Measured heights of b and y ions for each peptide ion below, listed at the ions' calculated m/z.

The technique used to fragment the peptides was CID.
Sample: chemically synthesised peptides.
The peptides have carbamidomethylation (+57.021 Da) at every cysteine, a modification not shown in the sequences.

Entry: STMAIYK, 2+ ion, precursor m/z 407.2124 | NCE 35
189.087	278	b2
310.176	83	y2
313.173	55	y5++
391.165	55	b4
423.260	55	y3
494.297	222	y4
504.249	28	b5
625.338	999	y5

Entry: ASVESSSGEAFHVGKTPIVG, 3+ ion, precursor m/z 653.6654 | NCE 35
258.145	10	b3
385.245	20	y4
387.187	60	b4
454.272	20	y9++
474.219	30	b5
527.806	20	y10++
561.251	30	b6
563.324	90	y11++
595.260	250	b12++
614.387	30	y6
627.846	90	y12++
644.794	90	b13++
671.409	30	y7
673.305	10	b14++
699.872	300	y14++
737.352	10	b15++
743.388	410	y15++
770.477	40	y8
786.904	999	y16++
787.876	140	b16++
834.348	20	b9
851.426	859	y17++
892.944	70	b18++
900.960	220	y18++
905.385	10	b10
907.536	10	y9
944.476	20	y19++

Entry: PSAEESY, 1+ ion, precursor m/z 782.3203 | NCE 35
256.129	80	b3
269.113	50	y2
385.172	629	b4
398.156	30	y3
514.214	979	b5
527.198	40	y4
598.235	100	y5
601.246	999	b6
685.268	50	y6

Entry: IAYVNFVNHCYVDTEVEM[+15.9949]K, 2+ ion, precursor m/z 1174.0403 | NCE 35
522.259	428	y4
708.372	143	b6
752.349	999	y6
798.369	143	b13++
807.440	143	b7
867.376	571	y7
893.892	143	y14++
913.414	285	b15++
1000.448	285	y16++
1058.542	428	b9
1081.980	428	y17++
1129.508	428	y9
1218.572	143	b10
1289.539	285	y10
1381.636	143	b11
1426.598	285	y11
1480.704	571	b12
1540.641	428	y12
1595.731	571	b13
1639.709	143	y13
1825.821	285	b15
1924.890	143	b16

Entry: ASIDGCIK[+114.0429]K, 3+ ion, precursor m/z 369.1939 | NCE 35
147.113	20	y1
159.076	150	b2
272.160	10	b3
331.686	60	y4++
360.197	130	y5++
387.187	30	b4
389.251	70	y2
417.711	460	y6++
474.253	999	y7++
502.335	50	y3
517.769	280	y8++
719.387	20	y5
834.414	10	y6

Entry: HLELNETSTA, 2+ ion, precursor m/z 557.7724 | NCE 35
191.103	300	y2
251.150	40	b2
278.135	190	y3
379.182	270	y4
380.193	50	b3
419.209	140	b7++
462.725	50	b8++
493.277	90	b4
508.225	130	y5
513.249	759	b9++
607.320	160	b5
622.268	110	y6
735.352	70	y7
736.362	569	b6
837.410	519	b7
924.442	999	b8
1025.490	20	b9

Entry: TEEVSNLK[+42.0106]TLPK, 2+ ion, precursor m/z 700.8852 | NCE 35
231.098	150	b2
244.166	360	y2
357.250	200	y3
360.140	240	b3
428.269	10	y7++
458.297	360	y4
459.209	320	b4
472.240	10	b8++
521.319	10	y9++
546.241	70	b5
585.840	200	y10++
628.403	450	y5
650.361	10	y11++
660.284	30	b6
741.487	140	y6
773.368	140	b7
855.530	290	y7
942.562	999	y8
943.473	390	b8
1041.630	330	y9
1044.521	180	b9
1157.605	480	b10
1170.673	350	y10
1254.658	20	b11